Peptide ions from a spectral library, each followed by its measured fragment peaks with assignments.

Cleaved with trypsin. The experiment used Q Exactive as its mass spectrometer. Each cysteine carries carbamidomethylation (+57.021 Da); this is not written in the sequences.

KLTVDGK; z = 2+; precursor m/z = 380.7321
56.050[0.04]
58.026[0.03]
58.028[0.04]
70.066[0.17]
72.081[0.55] <Imm-V>
82.297[0.03]
82.301[0.06]
84.045[0.04]
84.081[1.00] <Imm-K-NH3>
86.097[0.11] <Imm-L/I>
97.060[0.02]
97.063[0.02]
101.108[0.05] <a1>
102.092[0.01]
109.102[0.05]
110.072[0.21]
120.081[0.04]
129.103[0.87] <y1-H2O>
130.087[0.08] <y1-NH3>
136.076[0.04]
147.113[0.14] <y1>
156.077[0.02]
166.061[0.06]
171.149[0.08]
173.129[0.02]
175.119[0.04]
186.124[0.05] <y2-H2O>
197.165[0.07]
198.741[0.07]
204.135[0.26] <y2>
212.103[0.02]
215.139[0.02]
225.160[0.02] <b2-NH3>
227.102[0.02]
235.119[0.22]
242.186[0.01] <b2>
253.129[0.01]
266.162[0.02]
284.172[0.07]
294.156[0.02]
301.150[0.02] <y3-H2O>
306.655[0.02]
311.172[0.03]
319.161[0.15] <y3>
335.668[0.02]
355.198[0.04]
362.183[0.02]
393.097[0.03]
393.125[0.04]
393.174[0.02]
406.741[0.03]
418.230[0.03] <y4>
457.279[0.09]
462.272[0.02]
475.245[0.02]
494.059[0.02]
510.507[0.02]
519.278[0.22] <y5>
530.269[0.01]
557.328[0.02] <b5>
585.372[0.02]
614.349[0.02] <b6>
632.362[0.19] <y6>
685.562[0.02]
Match confidence: high, 99%